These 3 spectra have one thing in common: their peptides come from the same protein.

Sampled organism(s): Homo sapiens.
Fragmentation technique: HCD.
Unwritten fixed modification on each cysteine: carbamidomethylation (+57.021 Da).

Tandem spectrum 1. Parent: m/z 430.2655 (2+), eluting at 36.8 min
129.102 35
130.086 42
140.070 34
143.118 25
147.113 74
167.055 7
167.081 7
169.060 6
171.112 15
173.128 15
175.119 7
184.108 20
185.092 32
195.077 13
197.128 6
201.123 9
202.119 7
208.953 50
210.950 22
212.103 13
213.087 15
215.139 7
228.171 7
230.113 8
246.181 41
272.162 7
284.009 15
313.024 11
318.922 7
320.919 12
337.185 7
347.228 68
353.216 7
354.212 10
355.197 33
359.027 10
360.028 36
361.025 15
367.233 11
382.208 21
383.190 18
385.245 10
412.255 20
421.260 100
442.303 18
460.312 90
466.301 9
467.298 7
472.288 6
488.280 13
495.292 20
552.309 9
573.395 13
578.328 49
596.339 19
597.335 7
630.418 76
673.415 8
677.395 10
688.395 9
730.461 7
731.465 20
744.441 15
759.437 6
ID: QTGLLTVK
Posterior probability: 0.99
Other possibilities: n/a
Explained peaks: 147.11: y1, 246.18: y2, 347.23: y3, 460.31: y4, 573.40: y5, 630.42: y6, 731.47: y7, 230.11: b2, 129.10: y1-H2O, 130.09: y1-NH3, 228.17: y2-H2O, 442.30: y4-H2O, 212.10: b2-H2O, 213.09: b2-NH3, 382.21: b4-H2O, 383.19: b4-NH3, 495.29: b5-H2O, 596.34: b6-H2O, 202.12: a2, 421.26: precursor-H2O++, 143.12: GL-CO internal, 171.11: GL internal, 173.13: TV-CO internal, 197.13: LT-H2O internal, 201.12: TV internal, 215.14: LT internal, 272.16: TGL internal, 385.25: TGLL internal

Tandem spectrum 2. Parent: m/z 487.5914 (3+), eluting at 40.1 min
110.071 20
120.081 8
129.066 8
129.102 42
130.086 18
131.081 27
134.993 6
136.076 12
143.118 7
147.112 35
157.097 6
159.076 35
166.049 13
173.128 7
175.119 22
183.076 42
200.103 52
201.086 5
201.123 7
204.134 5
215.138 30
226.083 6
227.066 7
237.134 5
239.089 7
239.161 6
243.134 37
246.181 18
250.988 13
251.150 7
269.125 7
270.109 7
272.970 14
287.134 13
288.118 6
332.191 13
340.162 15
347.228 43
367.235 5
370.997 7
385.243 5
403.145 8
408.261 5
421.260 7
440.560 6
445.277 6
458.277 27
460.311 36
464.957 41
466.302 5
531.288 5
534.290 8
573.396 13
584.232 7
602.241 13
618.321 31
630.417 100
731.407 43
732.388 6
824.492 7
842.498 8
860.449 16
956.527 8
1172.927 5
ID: AQSAEDQTGLLTVK
Posterior probability: 0.99
Other possibilities: n/a
Explained peaks: 147.11: y1, 246.18: y2, 347.23: y3, 460.31: y4, 573.40: y5, 630.42: y6, 200.10: b2, 287.13: b3, 602.24: b6, 129.10: y1-H2O, 130.09: y1-NH3, 842.50: y8-NH3, 421.26: y8-H2O++, 183.08: b2-NH3, 269.13: b3-H2O, 270.11: b3-NH3, 340.16: b4-H2O, 584.23: b6-H2O, 131.08: SA-CO internal, 159.08: SA internal, 173.13: TV-CO internal, 201.09: AE internal, 201.12: TV internal, 215.14: LT internal, 288.12: SAE internal, 385.24: TGLL internal, 403.15: SAED internal

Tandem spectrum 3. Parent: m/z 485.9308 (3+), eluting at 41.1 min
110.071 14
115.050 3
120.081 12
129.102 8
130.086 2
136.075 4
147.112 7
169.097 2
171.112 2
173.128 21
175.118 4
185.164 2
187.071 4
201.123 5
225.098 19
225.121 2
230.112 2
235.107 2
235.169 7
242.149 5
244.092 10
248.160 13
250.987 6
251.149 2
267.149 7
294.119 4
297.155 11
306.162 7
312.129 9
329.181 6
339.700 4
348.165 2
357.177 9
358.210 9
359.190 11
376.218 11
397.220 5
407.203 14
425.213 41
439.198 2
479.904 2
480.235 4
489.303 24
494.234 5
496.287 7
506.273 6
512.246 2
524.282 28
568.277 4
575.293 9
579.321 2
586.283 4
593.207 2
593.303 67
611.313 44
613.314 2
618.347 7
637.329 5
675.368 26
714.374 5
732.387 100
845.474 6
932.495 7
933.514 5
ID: HSSLVSLGGEIQTK
Posterior probability: 0.99
Other possibilities: n/a
Explained peaks: 147.11: y1, 248.16: y2, 376.22: y3, 489.30: y4, 618.35: y5, 675.37: y6, 732.39: y7, 845.47: y8, 932.50: y9, 225.10: b2, 312.13: b3, 425.21: b4, 524.28: b5, 611.31: b6, 306.16: b6++, 129.10: y1-H2O, 130.09: y1-NH3, 358.21: y3-H2O, 359.19: y3-NH3, 329.18: y6-H2O++, 714.37: y7-H2O, 294.12: b3-H2O, 407.20: b4-H2O, 506.27: b5-H2O, 593.30: b6-H2O, 297.16: b6-H2O++, 397.22: a4, 496.29: a5, 115.05: GG internal, 171.11: LG internal, 173.13: SL-CO internal, 187.07: GE internal, 201.12: SL internal, 230.11: QT internal, 242.15: IQ internal, 244.09: GGE internal, 357.18: LGGE internal, 110.07: Imm-H

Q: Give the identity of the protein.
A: Zinc finger protein with KRAB and SCAN domains 4 (ZKSCAN4, Q969J2).

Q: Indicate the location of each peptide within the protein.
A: AQSAEDQTGLLTVK (13-26), QTGLLTVK (19-26), HSSLVSLGGEIQTK (253-266).

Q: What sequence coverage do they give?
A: A total of 28 of 545 residues (5%).